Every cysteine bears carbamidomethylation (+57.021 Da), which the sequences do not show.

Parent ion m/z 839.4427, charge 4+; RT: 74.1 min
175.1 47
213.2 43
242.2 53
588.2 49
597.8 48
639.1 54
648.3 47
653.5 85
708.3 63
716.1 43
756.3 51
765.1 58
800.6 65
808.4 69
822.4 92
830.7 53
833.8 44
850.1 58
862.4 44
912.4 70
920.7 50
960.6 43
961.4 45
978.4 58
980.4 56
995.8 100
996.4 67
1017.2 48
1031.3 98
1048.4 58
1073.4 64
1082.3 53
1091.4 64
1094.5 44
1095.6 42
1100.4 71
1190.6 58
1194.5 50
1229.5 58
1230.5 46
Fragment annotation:
175.1 y1+ +R
653.5 y6+
980.4 y9+ +VLD
1094.5 y10+ +N
765.1 y14++
800.6 y15++ +A
850.1 y16++ +V
978.4 b10+
1031.3 y20++ or b21++
What it could be:
  SDGGKYVVTATNTAGSFVAYATVNVLDKPGPVR (confidence 90%)
PTMs: none | Precursor error: +4.8 ppm | Explained intensity: 25% | Bonds covered: 8 of 32 | Organism: Homo sapiens | Neutral mass: 3353.742 Da | Stretches of unproven order: S1-A10, T11-F17, Y20-V23, V25-D27, K28-V32

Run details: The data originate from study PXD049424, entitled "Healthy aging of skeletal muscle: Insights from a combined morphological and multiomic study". The sample analysed here came from Homo sapiens. The sample: material: skeletal muscle biopsy; clinical group: healthy (no neuromuscular disorder); extract: whole tissue protein lysate, tryptic digest. Enzymatic digestion was performed using trypsin. Spectra were acquired by HCD fragmentation; the instrument was Orbitrap Fusion Lumos. Fragment m/z values are accurate only to about 0.5.